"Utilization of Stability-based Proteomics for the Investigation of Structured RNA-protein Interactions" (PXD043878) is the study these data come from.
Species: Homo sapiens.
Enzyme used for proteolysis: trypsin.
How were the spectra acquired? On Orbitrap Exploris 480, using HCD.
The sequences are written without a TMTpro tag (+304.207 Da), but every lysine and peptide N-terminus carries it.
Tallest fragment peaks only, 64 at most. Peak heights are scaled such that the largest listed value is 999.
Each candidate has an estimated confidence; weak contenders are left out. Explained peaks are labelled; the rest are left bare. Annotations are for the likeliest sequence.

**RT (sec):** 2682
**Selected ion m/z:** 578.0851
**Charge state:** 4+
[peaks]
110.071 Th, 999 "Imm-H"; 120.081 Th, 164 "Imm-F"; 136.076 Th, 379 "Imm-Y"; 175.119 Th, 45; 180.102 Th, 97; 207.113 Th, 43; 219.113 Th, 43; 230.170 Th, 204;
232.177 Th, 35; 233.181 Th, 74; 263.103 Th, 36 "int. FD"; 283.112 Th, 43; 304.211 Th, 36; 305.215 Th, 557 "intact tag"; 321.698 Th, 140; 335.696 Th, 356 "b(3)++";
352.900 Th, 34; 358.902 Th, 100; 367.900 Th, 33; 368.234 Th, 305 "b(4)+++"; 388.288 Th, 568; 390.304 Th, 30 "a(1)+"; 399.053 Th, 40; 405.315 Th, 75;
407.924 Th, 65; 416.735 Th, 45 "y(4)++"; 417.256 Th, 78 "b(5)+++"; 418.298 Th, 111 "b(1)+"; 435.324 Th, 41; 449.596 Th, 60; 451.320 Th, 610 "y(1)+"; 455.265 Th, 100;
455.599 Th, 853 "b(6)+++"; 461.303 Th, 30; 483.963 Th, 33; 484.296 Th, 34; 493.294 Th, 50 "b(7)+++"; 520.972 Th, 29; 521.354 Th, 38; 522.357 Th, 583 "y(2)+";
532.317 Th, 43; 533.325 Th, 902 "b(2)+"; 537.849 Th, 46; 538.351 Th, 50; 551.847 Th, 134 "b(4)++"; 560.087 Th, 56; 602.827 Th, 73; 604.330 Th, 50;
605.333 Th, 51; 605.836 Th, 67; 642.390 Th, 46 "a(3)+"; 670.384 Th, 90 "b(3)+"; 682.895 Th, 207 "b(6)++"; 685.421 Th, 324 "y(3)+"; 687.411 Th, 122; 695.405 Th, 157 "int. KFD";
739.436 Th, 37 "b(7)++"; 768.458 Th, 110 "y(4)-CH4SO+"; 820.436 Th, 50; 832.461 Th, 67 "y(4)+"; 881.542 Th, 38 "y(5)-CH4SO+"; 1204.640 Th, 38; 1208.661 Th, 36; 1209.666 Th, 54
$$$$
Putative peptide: LDHKFDLM[Oxidation]YAK
Reliability: very strong
Chemical formula: C88[13C]21H172N18[15N]6O27S | Monoisotopic mass: 2308.3071 Da | Error: +1.8 ppm | Neutral mass: 2308.311 Da | Order taken from the database: none